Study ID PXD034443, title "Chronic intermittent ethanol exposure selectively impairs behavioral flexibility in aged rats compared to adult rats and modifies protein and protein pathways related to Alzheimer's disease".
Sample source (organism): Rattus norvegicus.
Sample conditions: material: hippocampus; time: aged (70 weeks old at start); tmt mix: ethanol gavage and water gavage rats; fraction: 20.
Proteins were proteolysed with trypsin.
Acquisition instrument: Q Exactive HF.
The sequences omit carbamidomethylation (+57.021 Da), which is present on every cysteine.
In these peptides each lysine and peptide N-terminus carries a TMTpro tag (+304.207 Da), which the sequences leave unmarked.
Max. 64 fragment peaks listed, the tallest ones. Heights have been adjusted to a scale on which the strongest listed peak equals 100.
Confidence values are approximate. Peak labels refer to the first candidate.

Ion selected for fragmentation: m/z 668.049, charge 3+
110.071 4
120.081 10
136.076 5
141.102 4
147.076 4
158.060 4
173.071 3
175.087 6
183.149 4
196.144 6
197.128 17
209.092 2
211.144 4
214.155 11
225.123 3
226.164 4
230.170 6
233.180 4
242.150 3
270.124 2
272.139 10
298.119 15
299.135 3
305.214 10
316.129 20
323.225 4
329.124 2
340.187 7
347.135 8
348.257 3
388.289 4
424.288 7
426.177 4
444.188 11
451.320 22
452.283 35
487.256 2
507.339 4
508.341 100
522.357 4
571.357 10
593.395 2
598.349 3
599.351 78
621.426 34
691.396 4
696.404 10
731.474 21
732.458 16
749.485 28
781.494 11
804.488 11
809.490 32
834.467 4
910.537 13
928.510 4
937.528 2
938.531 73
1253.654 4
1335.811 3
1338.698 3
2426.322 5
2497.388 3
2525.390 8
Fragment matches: Imm-F 120.081; PL-CO internal 183.149; PL internal 211.144; QI-CO internal 214.155; y1^2+ 226.164; QI internal 242.150; cleaved tag 305.214; PW(+31.99) internal 316.129; PLE internal 340.187; W(+31.99)Q internal 347.135; a1 424.288; PW(+31.99)Q internal 444.188; y1 451.320; b1 452.283; FPLE internal 487.256; y2 508.341; a2 571.357; b2 599.351; y3 621.426; b3 696.404; y4-H2O 731.474; y4-NH3 732.458; y4 749.485; a4 781.494; b4 809.490; a5 910.537; b5 938.531; b7 1253.654
Best hit: FFPLEPW(+31.99)QIGK
Assignment confidence: 0.90
Chemical formula: C85[13C]14H146N16[15N]4O23
Theoretical neutral mass: 2001.1221 Da
Share of listed intensity explained: 77%
Bond coverage: 9 of 10
Source protein: D-dopachrome decarboxylase (Ddt, P80254)
Residues the ladder does not order: P6-W7